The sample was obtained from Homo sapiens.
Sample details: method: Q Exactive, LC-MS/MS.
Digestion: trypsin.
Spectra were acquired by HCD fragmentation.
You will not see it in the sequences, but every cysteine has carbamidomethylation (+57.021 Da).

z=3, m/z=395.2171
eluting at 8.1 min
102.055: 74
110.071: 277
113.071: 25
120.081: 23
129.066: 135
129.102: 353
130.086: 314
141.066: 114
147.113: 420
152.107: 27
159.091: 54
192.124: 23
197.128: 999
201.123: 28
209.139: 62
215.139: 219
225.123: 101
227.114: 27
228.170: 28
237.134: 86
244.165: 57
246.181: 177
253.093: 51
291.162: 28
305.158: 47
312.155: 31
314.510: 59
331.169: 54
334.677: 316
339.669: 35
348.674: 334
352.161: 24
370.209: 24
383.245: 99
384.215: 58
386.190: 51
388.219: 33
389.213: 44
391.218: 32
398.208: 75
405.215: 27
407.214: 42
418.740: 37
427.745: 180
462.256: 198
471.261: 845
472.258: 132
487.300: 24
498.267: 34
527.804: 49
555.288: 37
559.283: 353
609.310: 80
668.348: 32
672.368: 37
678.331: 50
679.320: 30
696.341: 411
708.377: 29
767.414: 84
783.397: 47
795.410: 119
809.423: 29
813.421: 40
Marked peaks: 147.113 y1 +K | 246.181 y2 +V | 192.124 y3 2+ +H | 498.267 y4 +D | 427.745 y7 2+ +SRI | 471.261 y8 2+ +S | 314.510 y8 3+ | 527.804 y9 2+ +L | 129.102 y1-H2O | 130.086 y1-NH3 | 228.170 y2-H2O | 418.740 y7-H2O 2+ | 462.256 y8-H2O 2+ | 225.123 b2-H2O | 312.155 b3-H2O | 555.288 b5-H2O | 783.397 b7-H2O | 102.055 a1 | 215.139 a2 | 389.213 parent-H2O 3+ | 201.123 internal-LS | 209.139 internal-HV-CO | 237.134 internal-HV | 253.093 internal-DH | 331.169 internal-SSR | 352.161 internal-DHV | 110.071 immonium H
Proposed sequence: ELSSRIDHVK [good, 90%]
Precursor mass error: -5.2 ppm; Intensity explained: 48%; From protein: Acyl-CoA synthetase short-chain family member 3, mitochondrial (ACSS3, Q9H6R3); Residues: 206-215; Species: Homo sapiens; Neutral mass: 1182.629 Da; Order not shown by the fragments: S4-I6